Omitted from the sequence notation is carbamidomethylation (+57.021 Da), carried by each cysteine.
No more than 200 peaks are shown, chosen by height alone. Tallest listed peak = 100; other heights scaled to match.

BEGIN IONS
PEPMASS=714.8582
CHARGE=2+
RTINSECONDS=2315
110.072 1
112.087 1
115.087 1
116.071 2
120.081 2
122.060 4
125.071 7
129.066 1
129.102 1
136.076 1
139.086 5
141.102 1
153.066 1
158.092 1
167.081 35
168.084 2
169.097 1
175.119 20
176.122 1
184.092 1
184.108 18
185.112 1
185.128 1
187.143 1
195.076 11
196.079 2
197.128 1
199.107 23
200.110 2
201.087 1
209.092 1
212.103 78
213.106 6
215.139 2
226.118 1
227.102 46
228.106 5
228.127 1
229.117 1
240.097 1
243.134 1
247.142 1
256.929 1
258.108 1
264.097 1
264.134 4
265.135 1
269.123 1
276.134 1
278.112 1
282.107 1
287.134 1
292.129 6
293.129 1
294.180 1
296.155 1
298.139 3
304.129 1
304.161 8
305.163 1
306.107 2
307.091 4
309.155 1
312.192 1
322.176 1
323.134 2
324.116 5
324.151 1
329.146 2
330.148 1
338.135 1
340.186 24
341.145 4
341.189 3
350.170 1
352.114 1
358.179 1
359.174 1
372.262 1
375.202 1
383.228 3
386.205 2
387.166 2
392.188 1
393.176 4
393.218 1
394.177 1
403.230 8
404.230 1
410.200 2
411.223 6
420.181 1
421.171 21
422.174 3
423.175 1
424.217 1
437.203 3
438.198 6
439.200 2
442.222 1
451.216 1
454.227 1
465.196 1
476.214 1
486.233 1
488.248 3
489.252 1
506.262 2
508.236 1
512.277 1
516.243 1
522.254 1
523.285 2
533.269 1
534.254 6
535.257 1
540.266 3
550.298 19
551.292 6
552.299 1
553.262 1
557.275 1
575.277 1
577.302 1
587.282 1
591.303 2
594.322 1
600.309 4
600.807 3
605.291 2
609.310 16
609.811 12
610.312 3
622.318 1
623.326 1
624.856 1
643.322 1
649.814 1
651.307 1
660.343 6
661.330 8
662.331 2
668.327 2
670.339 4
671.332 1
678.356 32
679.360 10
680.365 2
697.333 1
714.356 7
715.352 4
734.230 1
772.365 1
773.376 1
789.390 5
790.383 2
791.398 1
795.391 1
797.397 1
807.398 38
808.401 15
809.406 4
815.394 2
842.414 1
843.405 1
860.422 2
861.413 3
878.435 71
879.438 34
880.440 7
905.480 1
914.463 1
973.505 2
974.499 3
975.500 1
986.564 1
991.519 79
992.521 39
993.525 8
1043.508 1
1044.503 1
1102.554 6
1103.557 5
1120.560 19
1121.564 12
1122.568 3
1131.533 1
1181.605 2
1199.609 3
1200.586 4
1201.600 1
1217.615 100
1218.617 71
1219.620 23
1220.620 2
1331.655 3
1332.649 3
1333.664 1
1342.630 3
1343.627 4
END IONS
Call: PNPELAEQFVER
Chance of being right: 99%
Modifications: none
Monoisotopic mass: 1427.7045 Da
Precursor error: -1.9 ppm
Backbone bonds with an ion: 11 of 11
Source protein: Dynein axonemal intermediate chain 2 (DNAI2, Q9GZS0)
Residues: 33-44
Observed mass: 1427.702 Da
Order not shown by the fragments: none
Identified fragments:
y10: 1217.62
y8: 991.52
b2: 212.10
y10 13C: 1218.62
y7: 878.44
internal PE: 227.10
y8 13C: 992.52
y6: 807.40
y7 13C: 879.44
y5: 678.36
internal PEL: 340.19
internal PE-CO: 199.11
y10 13C2: 1219.62
b4-NH3: 421.17
y1: 175.12
y9: 1120.56
y4: 550.30
a2: 184.11
y10++: 609.31
y6 13C: 808.40
y9 13C: 1121.56
y10++ 13C: 609.81
b2-NH3: 195.08
y5 13C: 679.36
y8 13C2: 993.53
y3: 403.23
y5-NH3: 661.33
y2: 304.16
y7 13C2: 880.44
y5-H2O: 660.34
b4: 438.20
y9-H2O: 1102.55
b5-NH3: 534.25
b2 13C: 213.11
b3-NH3: 292.13
internal PELA: 411.22
y9-H2O 13C: 1103.56
internal PE 13C: 228.11
y6-H2O: 789.39
internal NPE: 341.15
y6 13C2: 809.41
y10-NH3: 1200.59
y10-H2O++: 600.31
internal PELAE: 540.27
internal PEL 13C: 341.19
b4-NH3 13C: 422.17
y10-H2O++ 13C: 600.81
y9 13C2: 1122.57
y11: 1331.66
y10-H2O: 1199.61
y10++ 13C2: 610.31
b8-H2O: 861.41
y8-NH3: 974.50
y11 13C: 1332.65
internal PELAEQ: 668.33
internal PE-CO 13C: 200.11
internal NPE-H2O: 323.13
a4: 410.20
b6-NH3: 605.29
y5 13C2: 680.37
b4 13C: 439.20
immonium F: 120.08
y10 13C3: 1220.62
b2-NH3 13C: 196.08
internal EL-CO: 215.14
y5-NH3 13C: 662.33
y8-H2O: 973.51
internal AEQ: 329.15
y7-H2O: 860.42
y3-NH3: 386.21
y2-NH3: 287.13
internal AEQF: 476.21
internal AE: 201.09
y10-NH3 13C: 1201.60
b5-H2O: 533.27
b5-NH3 13C: 535.26
b6: 622.32
internal LA: 185.13
internal VE: 229.12
y3 13C: 404.23
internal QF: 276.13
internal QFV: 375.20
y8-NH3 13C: 975.50
internal FV: 247.14
a2 13C: 185.11
y1-NH3: 158.09
y2 13C: 305.16
b3: 309.16
immonium R-NH3: 112.09
a6: 594.32
internal EQ-H2O: 240.10
internal NPEL: 454.23
b6 13C: 623.33
internal EQ: 258.11
internal AEQ 13C: 330.15
internal EL: 243.13
y1 13C: 176.12
internal PEL-H2O: 322.18
internal PE-H2O: 209.09
b4-NH3 13C2: 423.18

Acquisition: The sample was obtained from Homo sapiens. These are HCD spectra.